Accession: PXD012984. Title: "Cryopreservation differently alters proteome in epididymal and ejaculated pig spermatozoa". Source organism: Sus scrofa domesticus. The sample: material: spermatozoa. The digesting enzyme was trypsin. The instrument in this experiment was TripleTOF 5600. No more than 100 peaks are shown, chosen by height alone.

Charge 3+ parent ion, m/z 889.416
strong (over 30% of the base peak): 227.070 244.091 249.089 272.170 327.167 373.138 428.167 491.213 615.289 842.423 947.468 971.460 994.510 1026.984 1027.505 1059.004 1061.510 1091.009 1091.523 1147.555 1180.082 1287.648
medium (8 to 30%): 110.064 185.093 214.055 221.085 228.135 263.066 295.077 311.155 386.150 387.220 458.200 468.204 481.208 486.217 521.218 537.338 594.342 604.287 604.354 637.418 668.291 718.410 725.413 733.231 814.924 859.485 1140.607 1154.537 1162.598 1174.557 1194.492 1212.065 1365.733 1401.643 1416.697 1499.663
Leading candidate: DQEIEM(ox)M(ox)ENELDAARSEIELLR [tentative, 60%]
Precursor neutral mass: 2665.226 Da
Peak annotations:
b2-17	227.070
b2	244.091
b3	373.138
b4-18	468.204
b4	486.217
y14^2+	814.924
y7	859.485
y18-64^2+	1059.004
y18^2+	1091.009
y19^2+	1147.555
y20^2+	1212.065